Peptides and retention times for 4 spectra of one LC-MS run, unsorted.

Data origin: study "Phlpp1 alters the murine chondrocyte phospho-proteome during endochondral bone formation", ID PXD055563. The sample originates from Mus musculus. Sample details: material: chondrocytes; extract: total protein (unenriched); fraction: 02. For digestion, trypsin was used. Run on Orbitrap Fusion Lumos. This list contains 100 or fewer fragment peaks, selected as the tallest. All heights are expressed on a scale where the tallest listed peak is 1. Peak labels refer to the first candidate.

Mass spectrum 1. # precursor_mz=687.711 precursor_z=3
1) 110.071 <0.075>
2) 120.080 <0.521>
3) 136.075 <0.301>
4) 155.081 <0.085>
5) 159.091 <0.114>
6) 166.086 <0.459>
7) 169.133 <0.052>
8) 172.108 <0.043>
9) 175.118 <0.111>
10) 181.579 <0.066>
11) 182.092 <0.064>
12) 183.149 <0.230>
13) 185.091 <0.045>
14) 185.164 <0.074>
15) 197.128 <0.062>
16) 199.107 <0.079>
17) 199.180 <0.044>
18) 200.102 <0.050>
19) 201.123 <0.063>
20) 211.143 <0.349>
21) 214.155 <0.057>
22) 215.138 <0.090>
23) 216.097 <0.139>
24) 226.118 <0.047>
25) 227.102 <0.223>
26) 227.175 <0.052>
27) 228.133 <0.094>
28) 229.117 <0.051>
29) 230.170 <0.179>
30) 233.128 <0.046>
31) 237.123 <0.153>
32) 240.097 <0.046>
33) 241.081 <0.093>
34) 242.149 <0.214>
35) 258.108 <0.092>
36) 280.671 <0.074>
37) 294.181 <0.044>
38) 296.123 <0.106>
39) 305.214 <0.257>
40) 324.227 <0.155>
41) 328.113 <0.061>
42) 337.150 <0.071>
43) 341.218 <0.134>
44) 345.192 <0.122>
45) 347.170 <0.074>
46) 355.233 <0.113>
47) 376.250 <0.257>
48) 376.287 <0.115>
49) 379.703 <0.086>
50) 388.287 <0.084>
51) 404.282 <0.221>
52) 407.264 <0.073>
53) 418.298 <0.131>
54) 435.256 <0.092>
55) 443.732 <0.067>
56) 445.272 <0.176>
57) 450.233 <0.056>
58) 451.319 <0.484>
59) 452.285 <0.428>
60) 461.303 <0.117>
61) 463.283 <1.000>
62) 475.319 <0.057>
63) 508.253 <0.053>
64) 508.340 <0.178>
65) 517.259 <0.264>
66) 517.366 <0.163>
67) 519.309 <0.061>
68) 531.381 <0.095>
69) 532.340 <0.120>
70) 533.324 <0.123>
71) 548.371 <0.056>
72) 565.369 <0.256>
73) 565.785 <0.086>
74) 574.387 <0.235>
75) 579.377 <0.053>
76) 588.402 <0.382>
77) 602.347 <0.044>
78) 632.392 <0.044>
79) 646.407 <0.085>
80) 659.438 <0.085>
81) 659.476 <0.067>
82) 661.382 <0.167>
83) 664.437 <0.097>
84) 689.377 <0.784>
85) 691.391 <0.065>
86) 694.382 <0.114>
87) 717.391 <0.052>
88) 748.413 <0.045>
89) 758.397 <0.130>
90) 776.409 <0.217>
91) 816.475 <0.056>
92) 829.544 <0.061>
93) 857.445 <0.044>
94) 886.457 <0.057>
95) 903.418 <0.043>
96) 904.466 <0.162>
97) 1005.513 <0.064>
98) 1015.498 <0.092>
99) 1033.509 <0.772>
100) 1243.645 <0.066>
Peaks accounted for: y1 (166.09) | y2 (237.12) | b1 (376.25) | b2 (463.28) | b4 (689.38) | b5 (776.41) | b6 (904.47) | b7 (1033.51) | b9 (1243.65) | y3-H2O (347.17) | b2-H2O (445.27) | b5-H2O (758.40) | b6-H2O (886.46) | b7-H2O (1015.50) | a3 (532.34) | a4 (661.38) | a5 (748.41) | a7 (1005.51) | int(PLI) (324.23) | int(QLV) (341.22) | int(LIQ) (355.23) | int(PLIQ) (452.29) | int(PLIQL) (565.37) | int(PLIQLV) (664.44) | F immonium (120.08) | intact tag (305.21)
Best candidate: [+304.2071]-ASPESQEPLIQLVQAF (confidence 99%)
Eluted at 130.3 min

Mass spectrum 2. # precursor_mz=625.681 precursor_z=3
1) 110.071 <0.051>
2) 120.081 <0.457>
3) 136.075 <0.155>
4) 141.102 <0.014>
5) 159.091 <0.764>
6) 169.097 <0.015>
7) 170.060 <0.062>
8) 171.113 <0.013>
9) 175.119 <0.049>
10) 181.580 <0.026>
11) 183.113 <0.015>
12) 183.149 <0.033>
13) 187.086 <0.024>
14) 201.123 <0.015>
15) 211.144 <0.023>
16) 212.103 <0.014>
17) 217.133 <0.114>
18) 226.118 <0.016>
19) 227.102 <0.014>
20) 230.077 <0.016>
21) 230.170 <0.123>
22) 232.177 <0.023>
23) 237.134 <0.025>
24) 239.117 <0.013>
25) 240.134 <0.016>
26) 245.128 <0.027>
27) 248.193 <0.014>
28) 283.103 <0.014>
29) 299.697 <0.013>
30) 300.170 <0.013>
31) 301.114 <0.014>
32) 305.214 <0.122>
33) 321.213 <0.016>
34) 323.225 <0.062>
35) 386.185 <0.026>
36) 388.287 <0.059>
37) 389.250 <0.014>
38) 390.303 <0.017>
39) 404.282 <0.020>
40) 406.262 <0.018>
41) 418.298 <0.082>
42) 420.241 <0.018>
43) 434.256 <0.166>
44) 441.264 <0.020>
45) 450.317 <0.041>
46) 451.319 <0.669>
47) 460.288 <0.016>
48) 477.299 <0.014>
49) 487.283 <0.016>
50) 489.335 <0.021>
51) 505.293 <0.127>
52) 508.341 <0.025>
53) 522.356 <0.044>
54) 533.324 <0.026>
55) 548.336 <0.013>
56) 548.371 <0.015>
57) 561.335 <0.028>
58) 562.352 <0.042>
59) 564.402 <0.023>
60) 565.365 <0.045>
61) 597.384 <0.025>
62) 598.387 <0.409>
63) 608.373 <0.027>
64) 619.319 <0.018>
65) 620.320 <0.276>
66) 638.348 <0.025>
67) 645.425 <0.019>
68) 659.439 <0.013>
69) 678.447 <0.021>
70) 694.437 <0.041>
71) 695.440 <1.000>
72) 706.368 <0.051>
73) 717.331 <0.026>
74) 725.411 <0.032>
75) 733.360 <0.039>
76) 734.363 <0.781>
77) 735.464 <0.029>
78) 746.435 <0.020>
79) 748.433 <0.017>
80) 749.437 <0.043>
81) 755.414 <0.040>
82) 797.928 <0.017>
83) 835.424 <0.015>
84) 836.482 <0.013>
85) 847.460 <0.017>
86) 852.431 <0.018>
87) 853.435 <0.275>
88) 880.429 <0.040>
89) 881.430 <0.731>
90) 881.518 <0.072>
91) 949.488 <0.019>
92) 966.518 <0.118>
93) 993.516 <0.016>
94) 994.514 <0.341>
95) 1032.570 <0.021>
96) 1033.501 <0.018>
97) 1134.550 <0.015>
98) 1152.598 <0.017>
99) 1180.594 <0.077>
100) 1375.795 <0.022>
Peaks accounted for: y1 (451.32) | y2 (598.39) | y2++ (299.70) | y3 (695.44) | y4 (881.52) | y4++ (441.26) | b1 (434.26) | b2 (505.29) | b3 (620.32) | b4 (734.36) | b5 (881.43) | b6 (994.51) | b7 (1180.59) | b2-H2O (487.28) | b4-NH3 (717.33) | a1 (406.26) | a2 (477.30) | a4 (706.37) | a5 (853.44) | a6 (966.52) | a7 (1152.60) | int(PF-CO) (217.13) | int(N[+0.9840]N) (230.08) | int(PF) (245.13) | int(LW) (300.17) | int(AN[+0.9840]N) (301.11) | F immonium (120.08) | W immonium (159.09) | intact tag (305.21)
Best candidate: [+304.2071]-EAN[+0.9840]NFLWPFK[+304.2071] (confidence 98%)
Eluted at 117.7 min

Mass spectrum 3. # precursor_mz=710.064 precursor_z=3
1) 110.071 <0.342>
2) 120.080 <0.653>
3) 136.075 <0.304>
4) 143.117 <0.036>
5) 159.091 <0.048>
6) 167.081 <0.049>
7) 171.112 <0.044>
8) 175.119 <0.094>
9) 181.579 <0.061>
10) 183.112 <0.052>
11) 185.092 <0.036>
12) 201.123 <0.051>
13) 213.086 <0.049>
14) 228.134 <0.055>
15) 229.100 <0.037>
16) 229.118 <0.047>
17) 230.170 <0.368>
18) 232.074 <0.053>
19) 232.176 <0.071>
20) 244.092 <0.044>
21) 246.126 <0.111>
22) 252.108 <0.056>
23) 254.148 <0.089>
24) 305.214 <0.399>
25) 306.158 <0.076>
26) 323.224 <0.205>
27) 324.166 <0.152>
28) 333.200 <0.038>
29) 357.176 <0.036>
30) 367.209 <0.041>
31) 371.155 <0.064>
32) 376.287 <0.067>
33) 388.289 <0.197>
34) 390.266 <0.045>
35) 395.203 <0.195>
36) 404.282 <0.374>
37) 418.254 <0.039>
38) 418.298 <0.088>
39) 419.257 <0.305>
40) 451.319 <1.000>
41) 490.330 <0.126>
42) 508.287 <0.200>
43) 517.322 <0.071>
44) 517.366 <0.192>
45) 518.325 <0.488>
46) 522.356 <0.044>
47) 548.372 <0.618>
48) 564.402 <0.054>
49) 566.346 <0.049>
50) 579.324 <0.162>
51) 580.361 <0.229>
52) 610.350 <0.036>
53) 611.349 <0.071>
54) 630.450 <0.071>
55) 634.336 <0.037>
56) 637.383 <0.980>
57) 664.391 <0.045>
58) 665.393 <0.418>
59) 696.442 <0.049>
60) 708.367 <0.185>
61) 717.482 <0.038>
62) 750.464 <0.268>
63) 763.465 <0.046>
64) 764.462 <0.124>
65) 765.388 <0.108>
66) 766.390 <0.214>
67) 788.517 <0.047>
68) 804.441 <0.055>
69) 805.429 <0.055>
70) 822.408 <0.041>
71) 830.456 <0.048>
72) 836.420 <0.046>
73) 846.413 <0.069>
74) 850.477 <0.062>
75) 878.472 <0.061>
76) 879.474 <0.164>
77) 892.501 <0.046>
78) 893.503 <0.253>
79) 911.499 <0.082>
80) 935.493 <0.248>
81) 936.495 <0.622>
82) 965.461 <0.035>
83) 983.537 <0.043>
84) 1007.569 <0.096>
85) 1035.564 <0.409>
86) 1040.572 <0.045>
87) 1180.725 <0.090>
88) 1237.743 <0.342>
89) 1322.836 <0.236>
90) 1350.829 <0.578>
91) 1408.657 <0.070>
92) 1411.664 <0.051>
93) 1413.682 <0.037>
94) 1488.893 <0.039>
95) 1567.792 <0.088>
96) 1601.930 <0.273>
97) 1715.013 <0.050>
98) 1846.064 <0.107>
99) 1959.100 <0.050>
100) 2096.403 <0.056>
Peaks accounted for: y1 (451.32) | y2 (580.36) | y3 (637.38) | y4 (750.46) | b3 (324.17) | b4 (395.20) | b5 (508.29) | b6 (579.32) | b7 (708.37) | b8 (765.39) | b9 (878.47) | b10 (935.49) | b3-H2O (306.16) | a4 (367.21) | a9 (850.48) | int(GLG) (228.13) | int(EGLG) (357.18) | H immonium (110.07) | intact tag (305.21)
Best candidate: VSHALAEGLGVIAC[+57.0215]IGEK[+304.2071] (confidence 99%)
Eluted at 99.7 min

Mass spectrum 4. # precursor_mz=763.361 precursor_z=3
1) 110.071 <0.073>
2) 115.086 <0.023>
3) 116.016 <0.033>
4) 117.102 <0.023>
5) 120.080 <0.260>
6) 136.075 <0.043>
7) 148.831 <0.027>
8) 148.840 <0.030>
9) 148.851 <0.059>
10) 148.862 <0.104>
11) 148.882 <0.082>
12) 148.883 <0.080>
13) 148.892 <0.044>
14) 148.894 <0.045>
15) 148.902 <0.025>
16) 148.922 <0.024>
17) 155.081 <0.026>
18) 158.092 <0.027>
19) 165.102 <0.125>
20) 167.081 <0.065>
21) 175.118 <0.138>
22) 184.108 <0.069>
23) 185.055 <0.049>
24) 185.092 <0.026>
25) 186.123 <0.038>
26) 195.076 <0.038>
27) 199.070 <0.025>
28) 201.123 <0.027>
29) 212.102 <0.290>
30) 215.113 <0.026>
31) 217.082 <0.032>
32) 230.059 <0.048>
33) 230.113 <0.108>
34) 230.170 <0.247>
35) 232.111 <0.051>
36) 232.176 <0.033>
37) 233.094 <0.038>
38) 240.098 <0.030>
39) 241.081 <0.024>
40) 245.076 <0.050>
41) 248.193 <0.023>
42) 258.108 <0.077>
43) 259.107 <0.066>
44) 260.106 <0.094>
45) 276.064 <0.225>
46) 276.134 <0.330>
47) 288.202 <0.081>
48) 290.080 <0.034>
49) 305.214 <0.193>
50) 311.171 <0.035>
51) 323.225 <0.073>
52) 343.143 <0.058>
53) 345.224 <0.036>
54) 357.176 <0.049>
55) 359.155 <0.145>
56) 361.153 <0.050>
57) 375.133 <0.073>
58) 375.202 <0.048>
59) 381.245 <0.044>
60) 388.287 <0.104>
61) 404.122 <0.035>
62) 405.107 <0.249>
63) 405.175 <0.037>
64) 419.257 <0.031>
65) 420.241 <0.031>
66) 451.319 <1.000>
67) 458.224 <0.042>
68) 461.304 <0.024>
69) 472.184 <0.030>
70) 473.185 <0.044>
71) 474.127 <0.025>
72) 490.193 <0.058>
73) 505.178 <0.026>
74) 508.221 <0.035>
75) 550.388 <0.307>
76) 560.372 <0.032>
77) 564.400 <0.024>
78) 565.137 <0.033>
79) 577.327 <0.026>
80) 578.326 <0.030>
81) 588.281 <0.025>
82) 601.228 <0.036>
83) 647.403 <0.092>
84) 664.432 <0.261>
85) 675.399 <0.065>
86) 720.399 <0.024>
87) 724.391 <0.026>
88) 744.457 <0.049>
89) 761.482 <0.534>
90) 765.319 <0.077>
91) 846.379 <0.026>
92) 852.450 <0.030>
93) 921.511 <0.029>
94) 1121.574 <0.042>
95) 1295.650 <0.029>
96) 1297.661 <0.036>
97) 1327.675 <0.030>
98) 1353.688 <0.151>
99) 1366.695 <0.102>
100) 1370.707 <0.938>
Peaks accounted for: y1 (451.32) | y2 (550.39) | y3 (664.43) | y4 (761.48) | y4++ (381.25) | y5 (921.51) | b2 (276.13) | b4 (508.22) | b6 (765.32) | y3-NH3 (647.40) | y4-NH3 (744.46) | b2-NH3 (259.11) | b7-H2O (846.38) | int(PNV) (311.17) | int(QMT-H2O) (343.14) | int(QEV) (357.18) | int(TQE) (359.16) | int(QMT) (361.15) | int(VC[+57.0215]D) (375.13) | int(C[+57.0215]DE) (405.11) | int(TQEV) (458.22) | int(MTQE) (490.19) | int(C[+57.0215]DEC[+57.0215]) (565.14) | F immonium (120.08) | intact tag (305.21)
Best candidate: FQMTQEVVC[+57.0215]DEC[+57.0215]PNVK[+304.2071] (confidence 99%)
Eluted at 72.8 min